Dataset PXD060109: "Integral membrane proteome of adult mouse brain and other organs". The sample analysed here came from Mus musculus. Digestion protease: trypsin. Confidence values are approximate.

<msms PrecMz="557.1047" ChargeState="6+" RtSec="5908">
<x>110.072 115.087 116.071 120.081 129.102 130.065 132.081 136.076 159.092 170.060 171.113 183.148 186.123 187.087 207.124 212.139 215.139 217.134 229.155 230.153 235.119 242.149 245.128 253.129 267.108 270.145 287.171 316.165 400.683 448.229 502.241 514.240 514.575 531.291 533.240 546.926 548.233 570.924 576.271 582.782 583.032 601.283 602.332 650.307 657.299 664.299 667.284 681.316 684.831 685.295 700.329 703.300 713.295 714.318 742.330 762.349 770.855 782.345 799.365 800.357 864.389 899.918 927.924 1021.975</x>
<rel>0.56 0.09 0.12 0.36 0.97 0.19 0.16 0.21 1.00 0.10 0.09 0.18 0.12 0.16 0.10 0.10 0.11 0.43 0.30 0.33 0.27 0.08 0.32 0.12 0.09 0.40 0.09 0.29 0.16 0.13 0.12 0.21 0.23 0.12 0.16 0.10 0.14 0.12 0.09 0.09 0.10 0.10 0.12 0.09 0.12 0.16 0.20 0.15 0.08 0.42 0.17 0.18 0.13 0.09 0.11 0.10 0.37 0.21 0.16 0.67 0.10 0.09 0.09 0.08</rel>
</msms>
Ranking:
#1 TK[+57.0215]PFAWGDGNHTLFHNPHVNPLPTGYEHP | 0.35
Ion assignments:
  110.072 imm. H
  116.071 y1
  120.081 imm. F
  136.076 imm. Y
  159.092 imm. W
  235.119 y2-H2O
  253.129 y2
  270.145 b2-NH3
  287.171 b2
  316.165 internal PFA
  400.683 y7(2+)
  448.229 internal NPHV
  502.241 internal PFAW
  531.291 b4
  548.233 internal PTGYE
  602.332 b5
  685.295 y6-H2O
  703.300 y6
  782.345 y7-H2O
  800.357 y7